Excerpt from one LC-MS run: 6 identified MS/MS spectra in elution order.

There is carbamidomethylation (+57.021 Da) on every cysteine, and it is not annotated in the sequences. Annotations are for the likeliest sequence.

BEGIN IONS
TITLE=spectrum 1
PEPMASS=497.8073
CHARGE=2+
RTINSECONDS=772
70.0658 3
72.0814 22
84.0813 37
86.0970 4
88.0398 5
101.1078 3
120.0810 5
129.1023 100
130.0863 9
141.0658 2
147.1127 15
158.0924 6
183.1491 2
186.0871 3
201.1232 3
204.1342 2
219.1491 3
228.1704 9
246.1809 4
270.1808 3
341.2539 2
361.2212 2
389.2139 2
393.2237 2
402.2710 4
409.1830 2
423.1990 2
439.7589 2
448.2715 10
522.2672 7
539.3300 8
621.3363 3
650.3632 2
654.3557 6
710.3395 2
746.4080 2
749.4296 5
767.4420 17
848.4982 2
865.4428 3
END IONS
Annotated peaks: 147.1127 is y1, 246.1809 is y2, 402.2710 is y4, 539.3300 is y5, 654.3557 is y6, 767.4420 is y7, 448.2715 is y8^2, 228.1704 is b2, 341.2539 is b3, 650.3632 is b6, 749.4296 is b7, 848.4982 is b8, 129.1023 is y1-H2O, 130.0863 is y1-NH3, 439.7589 is y8-NH3^2, 393.2237 is internal HGVV, 409.1830 is internal DHGV, 423.1990 is internal IDHG, 72.0814 is immonium V, 84.0813 is immonium K-NH3, 86.0970 is immonium L/I, 88.0398 is immonium D, 101.1078 is immonium K
Interpretation: VKIDHGVVK
Reliability: confident
Lower-ranked matches: none found
Modified residues: none
Monoisotopic mass: 993.5971 Da
Precursor neutral mass: 993.600 Da

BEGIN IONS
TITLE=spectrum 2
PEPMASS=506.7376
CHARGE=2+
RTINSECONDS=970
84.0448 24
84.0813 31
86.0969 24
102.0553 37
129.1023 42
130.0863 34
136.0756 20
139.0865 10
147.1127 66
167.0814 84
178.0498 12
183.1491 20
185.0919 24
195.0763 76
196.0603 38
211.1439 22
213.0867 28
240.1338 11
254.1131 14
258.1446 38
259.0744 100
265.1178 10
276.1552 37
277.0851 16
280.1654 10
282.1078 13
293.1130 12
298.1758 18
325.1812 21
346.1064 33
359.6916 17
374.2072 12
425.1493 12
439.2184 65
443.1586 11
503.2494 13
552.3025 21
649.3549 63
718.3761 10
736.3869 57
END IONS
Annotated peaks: 147.1127 is y1, 276.1552 is y2, 439.2184 is y3, 552.3025 is y4, 649.3549 is y5, 325.1812 is y5^2, 736.3869 is y6, 277.0851 is b2, 129.1023 is y1-H2O, 130.0863 is y1-NH3, 258.1446 is y2-H2O, 718.3761 is y6-H2O, 359.6916 is y6-H2O^2, 213.0867 is b2-CH4SO, 259.0744 is b2-H2O, 346.1064 is b3-H2O, 443.1586 is b4-H2O, 102.0553 is a1, 167.0814 is internal SP-H2O, 183.1491 is internal PL-CO, 185.0919 is internal SP, 211.1439 is internal PL, 265.1178 is internal YE-CO, 280.1654 is internal SPL-H2O, 293.1130 is internal YE, 298.1758 is internal SPL, 374.2072 is internal PLY, 503.2494 is internal PLYE, 84.0448 is immonium E-H2O, 84.0813 is immonium K-NH3, 86.0969 is immonium L/I, 136.0756 is immonium Y
Interpretation: EM(ox)SPLYEK
Reliability: confident
Lower-ranked matches: none found
Modified residues: oxidation on M2
Monoisotopic mass: 1011.4583 Da
Precursor neutral mass: 1011.461 Da

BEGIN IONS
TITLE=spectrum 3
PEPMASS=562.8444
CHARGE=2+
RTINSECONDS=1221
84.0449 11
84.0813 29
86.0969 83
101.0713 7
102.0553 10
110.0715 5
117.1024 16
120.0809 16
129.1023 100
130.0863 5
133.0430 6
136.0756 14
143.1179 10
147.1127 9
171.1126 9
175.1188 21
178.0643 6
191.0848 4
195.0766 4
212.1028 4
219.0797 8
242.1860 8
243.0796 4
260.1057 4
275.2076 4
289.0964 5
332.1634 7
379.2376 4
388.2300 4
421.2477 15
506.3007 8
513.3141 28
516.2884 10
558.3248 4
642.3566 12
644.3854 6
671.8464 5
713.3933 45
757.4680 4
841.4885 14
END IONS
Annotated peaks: 175.1188 is y1, 513.3141 is y4, 642.3566 is y5, 713.3933 is y6, 841.4885 is y7, 421.2477 is y7^2, 506.3007 is y9^2, 171.1126 is b2, 143.1179 is a2, 242.1860 is internal LK, 84.0449 is immonium E-H2O, 84.0813 is immonium K-NH3, 86.0969 is immonium L/I, 101.0713 is immonium Q, 102.0553 is immonium E
Interpretation: LGLKAEPQLR
Reliability: confident
Lower-ranked matches: none found
Modified residues: none
Monoisotopic mass: 1123.6713 Da
Precursor neutral mass: 1123.674 Da
Apparently also in the isolation window: VCQM(ox)FEDLKQNVR (3+, m/z 561.61): 260.1057 is b2, 388.2300 is y3, 516.2884 is y4, 644.3854 is y5, 757.4680 is y6

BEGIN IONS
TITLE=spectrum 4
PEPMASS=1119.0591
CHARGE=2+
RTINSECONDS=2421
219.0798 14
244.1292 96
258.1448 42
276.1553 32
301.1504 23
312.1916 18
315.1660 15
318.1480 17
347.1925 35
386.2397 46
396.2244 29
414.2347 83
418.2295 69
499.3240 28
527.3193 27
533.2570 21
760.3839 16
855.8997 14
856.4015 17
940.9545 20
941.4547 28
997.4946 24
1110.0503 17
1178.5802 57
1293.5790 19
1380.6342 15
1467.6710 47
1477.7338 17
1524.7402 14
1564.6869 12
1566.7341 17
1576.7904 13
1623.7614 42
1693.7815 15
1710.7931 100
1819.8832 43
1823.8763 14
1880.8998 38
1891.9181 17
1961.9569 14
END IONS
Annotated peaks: 276.1553 is y2, 347.1925 is y3, 418.2295 is y4, 533.2570 is y5, 760.3839 is y7, 1178.5802 is y10, 1380.6342 is y12, 1467.6710 is y13, 1566.7341 is y14, 1623.7614 is y15, 1710.7931 is y16, 855.8997 is y16^2, 1823.8763 is y17, 1880.8998 is y18, 940.9545 is y18^2, 997.4946 is y19^2, 244.1292 is b3, 414.2347 is b5, 527.3193 is b6, 1477.7338 is b15, 1576.7904 is b16, 1819.8832 is b18, 1961.9569 is b20, 258.1448 is y2-H2O, 396.2244 is b5-H2O, 386.2397 is a5, 499.3240 is a6, 1110.0503 is p-H2O^2, 315.1660 is internal GISG, 856.4015 is y16^2 M+1, 941.4547 is y18^2 M+1
Interpretation: SGVLGISGVSSDFRDVQDAAEK
Reliability: confident
Lower-ranked matches: none found
Modified residues: none
Monoisotopic mass: 2236.0972 Da
Precursor neutral mass: 2236.104 Da

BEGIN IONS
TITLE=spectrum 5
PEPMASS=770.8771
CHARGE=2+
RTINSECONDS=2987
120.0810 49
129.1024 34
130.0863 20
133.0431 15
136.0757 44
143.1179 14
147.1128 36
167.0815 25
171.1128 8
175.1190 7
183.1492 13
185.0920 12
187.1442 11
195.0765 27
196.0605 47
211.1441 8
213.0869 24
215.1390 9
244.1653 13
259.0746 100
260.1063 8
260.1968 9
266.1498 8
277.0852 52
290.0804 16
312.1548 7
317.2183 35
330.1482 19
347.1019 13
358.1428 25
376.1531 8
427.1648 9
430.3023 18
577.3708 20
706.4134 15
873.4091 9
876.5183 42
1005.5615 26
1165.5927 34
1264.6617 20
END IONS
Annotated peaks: 147.1128 is y1, 260.1968 is y2, 317.2183 is y3, 430.3023 is y4, 577.3708 is y5, 706.4134 is y6, 876.5183 is y8, 1005.5615 is y9, 1165.5927 is y10, 1264.6617 is y11, 277.0852 is b2, 376.1531 is b3, 129.1024 is y1-H2O, 130.0863 is y1-NH3, 213.0869 is b2-CH4SO, 259.0746 is b2-H2O, 312.1548 is b3-CH4SO, 358.1428 is b3-H2O, 143.1179 is internal GL-CO, 171.1128 is internal GL, 260.1063 is internal VC, 290.0804 is internal CE, 347.1019 is internal CEG, 120.0810 is immonium F, 133.0431 is immonium C(cam)
Interpretation: EM(ox)VCEGLEFLGIK
Reliability: confident
Lower-ranked matches: none found
Modified residues: oxidation on M2
Monoisotopic mass: 1539.7313 Da
Precursor neutral mass: 1539.740 Da

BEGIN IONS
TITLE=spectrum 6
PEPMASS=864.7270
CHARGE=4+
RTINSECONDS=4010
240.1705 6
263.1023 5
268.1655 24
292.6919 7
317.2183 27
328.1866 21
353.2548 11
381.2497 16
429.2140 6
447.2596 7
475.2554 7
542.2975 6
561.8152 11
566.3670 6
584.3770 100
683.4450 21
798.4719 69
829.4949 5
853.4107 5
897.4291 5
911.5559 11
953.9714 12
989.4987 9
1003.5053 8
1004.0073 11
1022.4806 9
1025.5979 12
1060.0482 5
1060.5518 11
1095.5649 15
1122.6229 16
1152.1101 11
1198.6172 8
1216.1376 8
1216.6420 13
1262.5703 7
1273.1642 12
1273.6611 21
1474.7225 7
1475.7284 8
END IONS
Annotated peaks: 317.2183 is y3, 584.3770 is y6, 292.6919 is y6^2, 683.4450 is y7, 798.4719 is y8, 911.5559 is y9, 1025.5979 is y10, 328.1866 is b3, 475.2554 is b4, 542.2975 is b9^2, 1198.6172 is b10, 1474.7225 is b12, 953.9714 is b16^2, 1003.5053 is b17^2, 1060.0482 is b18^2, 1095.5649 is b19^2, 1152.1101 is b20^2, 1216.1376 is b21^2, 1273.1642 is b22^2, 447.2596 is a4, 263.1023 is internal DF, 268.1655 is internal PGI, 381.2497 is internal PGII, 1004.0073 is b17^2 M+1, 1060.5518 is b18^2 M+1, 1216.6420 is b21^2 M+1, 1273.6611 is b22^2 M+1, 1475.7284 is b12 M+1
Interpretation: IVDFFGYKLDFEPTPHVLALQNIDVPGIIGK
Reliability: confident
Lower-ranked matches: none found
Modified residues: none
Monoisotopic mass: 3454.8541 Da
Precursor neutral mass: 3454.879 Da

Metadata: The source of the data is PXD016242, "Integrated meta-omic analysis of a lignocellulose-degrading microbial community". The sample: organism: SEM1b microbial consortium (Ruminiclostridium thermocellum, Coprothermobacter proteolyticus, Methanothermobacter thermautotrophicus and others); material: cells from culture; medium: spruce cellulose medium; time: 23 h. The proteins underwent trypsin digestion. Instrument used: Q Exactive. Fragmentation used: HCD.